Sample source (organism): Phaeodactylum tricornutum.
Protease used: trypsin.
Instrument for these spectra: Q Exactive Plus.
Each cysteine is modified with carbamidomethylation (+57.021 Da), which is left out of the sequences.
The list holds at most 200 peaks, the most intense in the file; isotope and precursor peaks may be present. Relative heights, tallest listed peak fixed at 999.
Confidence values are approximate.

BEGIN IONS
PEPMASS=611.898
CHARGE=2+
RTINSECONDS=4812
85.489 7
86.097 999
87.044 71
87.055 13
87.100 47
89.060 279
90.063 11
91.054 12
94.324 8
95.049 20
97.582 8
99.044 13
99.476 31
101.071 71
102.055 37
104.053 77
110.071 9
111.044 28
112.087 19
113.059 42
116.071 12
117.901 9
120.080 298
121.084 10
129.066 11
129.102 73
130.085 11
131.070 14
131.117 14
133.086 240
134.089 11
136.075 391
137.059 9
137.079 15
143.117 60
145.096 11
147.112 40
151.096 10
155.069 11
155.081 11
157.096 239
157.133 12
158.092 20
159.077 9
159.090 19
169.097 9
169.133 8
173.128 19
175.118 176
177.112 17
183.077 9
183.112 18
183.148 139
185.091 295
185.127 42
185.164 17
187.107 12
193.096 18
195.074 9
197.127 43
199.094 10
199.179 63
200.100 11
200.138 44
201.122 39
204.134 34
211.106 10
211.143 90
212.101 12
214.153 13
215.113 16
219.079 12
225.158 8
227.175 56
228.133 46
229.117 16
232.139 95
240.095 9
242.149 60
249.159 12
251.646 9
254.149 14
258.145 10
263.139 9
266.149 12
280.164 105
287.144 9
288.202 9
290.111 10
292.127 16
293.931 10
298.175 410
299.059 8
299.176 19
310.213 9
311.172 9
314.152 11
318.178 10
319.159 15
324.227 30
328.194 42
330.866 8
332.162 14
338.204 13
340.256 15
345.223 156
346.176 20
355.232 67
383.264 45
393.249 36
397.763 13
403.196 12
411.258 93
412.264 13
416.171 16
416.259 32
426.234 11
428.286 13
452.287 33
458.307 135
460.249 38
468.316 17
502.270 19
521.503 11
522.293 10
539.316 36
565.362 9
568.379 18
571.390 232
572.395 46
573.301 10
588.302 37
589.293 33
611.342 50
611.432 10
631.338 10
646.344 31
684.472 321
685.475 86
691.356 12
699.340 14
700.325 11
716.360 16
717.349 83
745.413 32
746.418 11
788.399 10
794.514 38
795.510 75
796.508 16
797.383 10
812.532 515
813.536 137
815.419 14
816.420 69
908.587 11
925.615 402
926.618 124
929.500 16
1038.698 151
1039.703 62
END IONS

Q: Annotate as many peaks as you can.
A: 175.118: y1+ +R, 232.139: y2+ +G, 345.223: y3+ +L, 458.307: y4+ +L, 571.390: y5+ +L, 684.472: y6+ +I, 812.532: y7+ +Q, 925.615: y8+ +L, 1038.698: y9+ +L, 568.379: y10++ +P, 185.091: b2+ +SP, 298.175: b3+ +L, 411.258: b4+ +L, 539.316: b5+ +Q, 158.092: y1-NH3+, 215.113: y2-NH3+, 328.194: y3-NH3+, 795.510: y7-NH3+, 908.587: y8-NH3+, 280.164: b3-H2O+, 393.249: b4-H2O+, 522.293: b5-NH3+, 157.096: a2+, 383.264: a4+, 183.148: int PL-CO, 199.179: int LL-CO, 211.143: int PL, 214.153: int LQ-CO, 227.175: int LL, 242.149: int LQ, 324.227: int PLL, 340.256: int ILL, 355.232: int LLQ, 452.287: int PLLQ, 468.316: int LLQI, 86.097: Imm-L/I, 101.071: Imm-Q, 112.087: Imm-R-NH3, 87.100: Imm-L/I isotope, 299.176: b3+ isotope, 412.264: b4+ isotope, 572.395: y5+ isotope, 685.475: y6+ isotope, 796.508: y7-NH3+ isotope, 813.536: y7+ isotope, 926.618: y8+ isotope, 1039.703: y9+ isotope

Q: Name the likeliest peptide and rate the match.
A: SPLLQILLLGR [0.99]

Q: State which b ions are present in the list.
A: b2, b3, b4 and b5.

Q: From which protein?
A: Molybdate-anion transporter (PTTT1_LOCUS47994, A0A8J9T5L7), residues 245 to 255.